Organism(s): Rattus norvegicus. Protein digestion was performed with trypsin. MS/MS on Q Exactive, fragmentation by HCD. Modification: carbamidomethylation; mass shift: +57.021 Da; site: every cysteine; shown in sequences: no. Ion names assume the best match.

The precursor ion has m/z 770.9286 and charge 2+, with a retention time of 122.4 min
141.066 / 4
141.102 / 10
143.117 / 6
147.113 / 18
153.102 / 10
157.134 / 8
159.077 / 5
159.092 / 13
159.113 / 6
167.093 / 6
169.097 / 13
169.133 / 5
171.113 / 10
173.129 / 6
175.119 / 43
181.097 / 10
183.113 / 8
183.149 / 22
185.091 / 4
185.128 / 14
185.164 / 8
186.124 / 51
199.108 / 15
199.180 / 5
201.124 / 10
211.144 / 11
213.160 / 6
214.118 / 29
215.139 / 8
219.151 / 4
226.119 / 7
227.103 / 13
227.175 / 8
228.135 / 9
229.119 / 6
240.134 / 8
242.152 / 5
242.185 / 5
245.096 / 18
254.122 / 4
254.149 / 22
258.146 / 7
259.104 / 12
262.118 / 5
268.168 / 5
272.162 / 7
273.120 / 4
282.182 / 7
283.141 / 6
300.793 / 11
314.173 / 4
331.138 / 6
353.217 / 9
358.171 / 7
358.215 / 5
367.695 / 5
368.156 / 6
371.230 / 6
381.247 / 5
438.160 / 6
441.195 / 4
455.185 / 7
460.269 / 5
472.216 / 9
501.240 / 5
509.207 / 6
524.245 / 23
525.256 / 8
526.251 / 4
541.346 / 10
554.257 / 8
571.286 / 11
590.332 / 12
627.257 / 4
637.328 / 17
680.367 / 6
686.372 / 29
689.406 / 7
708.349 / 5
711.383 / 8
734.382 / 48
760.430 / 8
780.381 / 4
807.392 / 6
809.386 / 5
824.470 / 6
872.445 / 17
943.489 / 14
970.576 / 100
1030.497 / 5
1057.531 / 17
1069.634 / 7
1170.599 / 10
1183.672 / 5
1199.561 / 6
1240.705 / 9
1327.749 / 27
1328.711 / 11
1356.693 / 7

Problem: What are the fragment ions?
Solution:
147.113 y1 +K
590.332 y5
689.406 y6 +V
760.430 y7 +A
970.576 y9 +PL
1069.634 y10 +V
1183.672 y11 +N
1240.705 y12 +G
1327.749 y13 +S
214.118 b2 +NV
358.171 b4 +SG
472.216 b5 +N
571.286 b6 +V
242.185 y2-H2O
283.141 b3-H2O
455.185 b5-NH3
554.257 b6-NH3
186.124 a2
259.104 int(SGN)
282.182 int(PLA)
381.247 int(VPLA)

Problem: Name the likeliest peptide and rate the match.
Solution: NVSGNVPLAVCGLLK
Confidence: near certain, 99%

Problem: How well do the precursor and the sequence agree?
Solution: The deviation from the calculated m/z of 770.9294 is -1.1 ppm.

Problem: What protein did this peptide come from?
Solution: PDZ domain-containing protein MAGIX (Magix, Q6AYQ0), residues 147 to 161 (other genes whose proteins hold it: 1).

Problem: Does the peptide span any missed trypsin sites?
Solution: There are none.

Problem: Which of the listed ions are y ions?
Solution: y1, y5, y6, y7, y9, y10, y11, y12 and y13.